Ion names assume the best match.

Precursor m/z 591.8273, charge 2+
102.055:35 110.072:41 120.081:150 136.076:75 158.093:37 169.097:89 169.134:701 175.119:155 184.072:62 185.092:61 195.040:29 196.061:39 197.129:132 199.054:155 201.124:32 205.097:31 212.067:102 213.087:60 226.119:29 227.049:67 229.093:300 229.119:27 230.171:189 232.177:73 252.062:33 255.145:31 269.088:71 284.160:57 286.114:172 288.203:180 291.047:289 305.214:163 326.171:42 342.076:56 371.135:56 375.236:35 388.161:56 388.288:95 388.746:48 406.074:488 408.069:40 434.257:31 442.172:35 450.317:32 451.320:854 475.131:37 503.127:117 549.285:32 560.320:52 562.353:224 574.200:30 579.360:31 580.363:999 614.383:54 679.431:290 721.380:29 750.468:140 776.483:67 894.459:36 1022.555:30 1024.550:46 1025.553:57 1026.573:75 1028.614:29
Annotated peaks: [(451.320, "y_1 +K[TMTpro]"), (580.363, "y_2 +E"), (679.431, "y_3 +V"), (750.468, "y_4 +A"), (229.093, "b_2 +NN"), (286.114, "b_3 +G"), (562.353, "y_2-H2O"), (212.067, "b_2-NH3"), (269.088, "b_3-NH3"), (201.124, "int. VE-CO"), (205.097, "int. GF"), (229.119, "int. VE"), (102.055, "immonium E"), (120.081, "immonium F"), (305.214, "intact tag")]
Proposed sequence: NNGFAVEK[TMTpro], probability 99%
Molecular formula: C46[13C]7H84N12[15N]2O16
Monoisotopic mass: 1181.6365 Da
Mass error: +3.0 ppm
Share of listed intensity explained: 45%
Backbone bonds with an ion: 6 of 7
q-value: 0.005
Measured neutral mass: 1181.640 Da

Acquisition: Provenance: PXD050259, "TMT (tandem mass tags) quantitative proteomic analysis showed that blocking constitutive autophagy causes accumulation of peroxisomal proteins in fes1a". The biological source of the sample is Arabidopsis thaliana. Sample conditions: material: seedlings; medium: MS solid medium. Cleaved with trypsin. MS instrument: Q Exactive HF | fragmentation: HCD.